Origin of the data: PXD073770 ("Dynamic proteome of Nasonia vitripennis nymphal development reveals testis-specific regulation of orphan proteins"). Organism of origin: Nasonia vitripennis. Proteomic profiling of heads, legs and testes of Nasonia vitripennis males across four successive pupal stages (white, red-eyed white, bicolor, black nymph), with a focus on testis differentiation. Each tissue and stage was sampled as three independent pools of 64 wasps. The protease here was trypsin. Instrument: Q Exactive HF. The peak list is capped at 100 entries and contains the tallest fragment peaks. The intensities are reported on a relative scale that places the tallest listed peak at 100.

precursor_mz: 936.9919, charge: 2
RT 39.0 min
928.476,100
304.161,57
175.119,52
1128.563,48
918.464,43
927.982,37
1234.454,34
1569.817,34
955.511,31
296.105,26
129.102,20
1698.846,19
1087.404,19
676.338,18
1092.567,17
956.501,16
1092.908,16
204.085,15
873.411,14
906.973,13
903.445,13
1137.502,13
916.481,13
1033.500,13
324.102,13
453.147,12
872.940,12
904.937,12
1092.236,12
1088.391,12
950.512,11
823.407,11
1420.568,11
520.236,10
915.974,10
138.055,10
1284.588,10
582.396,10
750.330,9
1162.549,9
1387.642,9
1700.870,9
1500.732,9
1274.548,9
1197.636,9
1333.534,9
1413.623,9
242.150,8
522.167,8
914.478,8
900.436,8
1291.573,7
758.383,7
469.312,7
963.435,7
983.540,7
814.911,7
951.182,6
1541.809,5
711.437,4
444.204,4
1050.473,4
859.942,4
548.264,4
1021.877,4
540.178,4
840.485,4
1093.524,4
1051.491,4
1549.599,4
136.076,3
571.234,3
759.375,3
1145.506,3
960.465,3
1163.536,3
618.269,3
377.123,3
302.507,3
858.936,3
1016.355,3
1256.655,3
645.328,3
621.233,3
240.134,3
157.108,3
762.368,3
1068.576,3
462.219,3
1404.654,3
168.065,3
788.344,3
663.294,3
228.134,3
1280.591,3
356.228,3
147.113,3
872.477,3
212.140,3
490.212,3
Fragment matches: 157.108 -> y1-H2O, 175.119 -> y1, 228.134 -> internal VQ, 242.150 -> internal QI, 304.161 -> y2, 356.228 -> b3, 469.312 -> b4, 520.236 -> y4, 582.396 -> b5, 676.338 -> y5, 711.437 -> b6, 759.375 -> y12²⁺, 788.344 -> y6-NH3, 823.407 -> y13²⁺, 840.485 -> b7, 872.940 -> y14²⁺, 918.464 -> y7, 927.982 -> parent-H2O²⁺, 928.476 -> parent-NH3²⁺, 955.511 -> b8, 1033.500 -> y8, 1145.506 -> y9-NH3, 1162.549 -> y9, 1197.636 -> b10, 1274.548 -> y10-NH3, 1291.573 -> y10, 1387.642 -> y11-NH3, 1404.654 -> y11, 1500.732 -> y12-NH3, 1541.809 -> a13, 1569.817 -> b13, 1698.846 -> b14
Putative peptide: KVQIIEEDLERSEER
Posterior probability: 90%
Modifications: none
Calculated monoisotopic mass: 1871.9589 Da
Precursor error: +5.5 ppm
Share of listed intensity explained: 48%
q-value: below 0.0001
Precursor neutral mass: 1871.969 Da